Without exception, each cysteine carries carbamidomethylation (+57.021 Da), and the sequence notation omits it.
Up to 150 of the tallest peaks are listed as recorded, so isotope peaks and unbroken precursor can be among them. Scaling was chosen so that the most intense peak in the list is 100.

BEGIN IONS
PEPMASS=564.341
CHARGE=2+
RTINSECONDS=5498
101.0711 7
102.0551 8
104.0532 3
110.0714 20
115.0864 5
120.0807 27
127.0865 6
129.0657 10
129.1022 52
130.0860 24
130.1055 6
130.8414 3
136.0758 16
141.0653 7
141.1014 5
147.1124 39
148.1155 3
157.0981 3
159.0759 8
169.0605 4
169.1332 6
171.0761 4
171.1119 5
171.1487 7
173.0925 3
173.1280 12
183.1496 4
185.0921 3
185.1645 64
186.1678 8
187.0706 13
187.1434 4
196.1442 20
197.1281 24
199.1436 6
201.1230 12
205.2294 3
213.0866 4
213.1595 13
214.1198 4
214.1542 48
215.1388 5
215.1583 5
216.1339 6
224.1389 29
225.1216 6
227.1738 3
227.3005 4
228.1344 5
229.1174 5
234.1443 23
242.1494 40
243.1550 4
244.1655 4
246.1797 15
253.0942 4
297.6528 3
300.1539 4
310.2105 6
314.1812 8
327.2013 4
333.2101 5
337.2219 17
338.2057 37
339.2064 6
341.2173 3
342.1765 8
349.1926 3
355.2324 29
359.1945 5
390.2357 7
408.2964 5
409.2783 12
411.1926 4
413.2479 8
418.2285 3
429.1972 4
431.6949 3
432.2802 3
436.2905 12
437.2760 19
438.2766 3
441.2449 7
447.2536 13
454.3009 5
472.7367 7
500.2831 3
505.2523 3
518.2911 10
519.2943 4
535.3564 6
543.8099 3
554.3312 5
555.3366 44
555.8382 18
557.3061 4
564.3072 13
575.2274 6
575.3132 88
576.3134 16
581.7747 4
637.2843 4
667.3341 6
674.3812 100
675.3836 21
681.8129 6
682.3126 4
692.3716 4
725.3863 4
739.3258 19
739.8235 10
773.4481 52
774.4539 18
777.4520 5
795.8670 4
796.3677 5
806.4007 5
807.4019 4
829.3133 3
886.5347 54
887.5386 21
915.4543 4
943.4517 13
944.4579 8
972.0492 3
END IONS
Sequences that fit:
- QLLVVGAGGVSK - 99%
Modified residues: none; Chemical formula: C50H90N14O15; Theoretical neutral mass: 1126.6710 Da; Explained intensity: 67%; Bond coverage: 10 of 11; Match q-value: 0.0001; Source protein: Carnosine synthase 1 (CARNS1, A5YM72); Residues: 395-406; Organism: Homo sapiens; Measured neutral mass: 1126.667 Da
Annotated peaks:
101.0711 a1
129.0657 int GA
129.1022 y1-H2O
130.0860 y1-NH3
130.1055 y1-H2O M+1
147.1124 y1
148.1155 y1 M+1
157.0981 int VG
171.1487 int VV-CO
185.1645 int LV-CO
186.1678 int LV-CO M+1
199.1436 int VV
213.1595 int LV
214.1198 int GGV
214.1542 a2
215.1583 a2 M+1
216.1339 y2-H2O
224.1389 b2-H2O
225.1216 b2-NH3
227.1738 int LL
228.1344 int VGA
234.1443 y2
242.1494 b2
243.1550 b2 M+1
327.2013 int VVGA
333.2101 y3
337.2219 b3-H2O
338.2057 b3-NH3
339.2064 b3-NH3 M+1
355.2324 b3
390.2357 y4
436.2905 b4-H2O
437.2760 b4-NH3
438.2766 b4-NH3 M+1
447.2536 y5
454.3009 b4
500.2831 y6-H2O
518.2911 y6
519.2943 y6 M+1
535.3564 b5-H2O
555.3366 precursor-H2O²⁺
555.8382 precursor-H2O²⁺ M+1
557.3061 y7-H2O
575.3132 y7
576.3134 y7 M+1
674.3812 y8
675.3836 y8 M+1
773.4481 y9
774.4539 y9 M+1
777.4520 b9-H2O
886.5347 y10
887.5386 y10 M+1

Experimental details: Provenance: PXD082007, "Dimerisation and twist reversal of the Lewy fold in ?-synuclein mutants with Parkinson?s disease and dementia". Species sampled: Homo sapiens. The sample: material: brain; extract: sarkosyl-insoluble fraction; method: label-free LC-MS/MS, Q Exactive Plus. Protease for the digest: trypsin. MS2 fragmentation method: HCD.